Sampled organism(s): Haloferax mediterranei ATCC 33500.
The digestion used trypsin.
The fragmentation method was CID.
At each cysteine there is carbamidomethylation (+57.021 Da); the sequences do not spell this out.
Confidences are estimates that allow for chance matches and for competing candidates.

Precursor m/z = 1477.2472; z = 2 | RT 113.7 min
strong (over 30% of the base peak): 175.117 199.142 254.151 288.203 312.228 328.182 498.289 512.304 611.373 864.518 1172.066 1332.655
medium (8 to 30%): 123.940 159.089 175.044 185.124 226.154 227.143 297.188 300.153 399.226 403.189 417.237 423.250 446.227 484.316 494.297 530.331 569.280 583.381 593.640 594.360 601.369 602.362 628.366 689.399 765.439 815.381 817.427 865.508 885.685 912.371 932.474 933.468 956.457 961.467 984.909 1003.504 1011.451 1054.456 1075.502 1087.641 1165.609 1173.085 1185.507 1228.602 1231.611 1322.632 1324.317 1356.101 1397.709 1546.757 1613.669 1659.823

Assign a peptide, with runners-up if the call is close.
1) VVIADLPGVADDELDVTLDADESALELR	99%

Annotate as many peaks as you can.
175.117 (y1); 288.203 (y2); 530.331 (y4); 601.369 (y5); 817.427 (y7); 932.474 (y8); 1003.504 (y9); 1231.611 (y11); 1332.655 (y12); 1546.757 (y14); 1659.823 (y15); 1172.066 (y22²⁺); 1228.602 (y23²⁺); 199.142 (b2); 312.228 (b3); 498.289 (b5); 611.373 (b6); 765.439 (b8); 864.518 (b9); 1165.609 (b12); 583.381 (a6); 254.151 (internal PGV); 300.153 (internal IAD)

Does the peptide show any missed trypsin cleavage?
Zero.

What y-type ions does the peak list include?
y1, y2, y4, y5, y7, y8, y9, y11, y12, y14, y15, y22 and y23.

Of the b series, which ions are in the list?
b2, b3, b5, b6, b8, b9 and b12.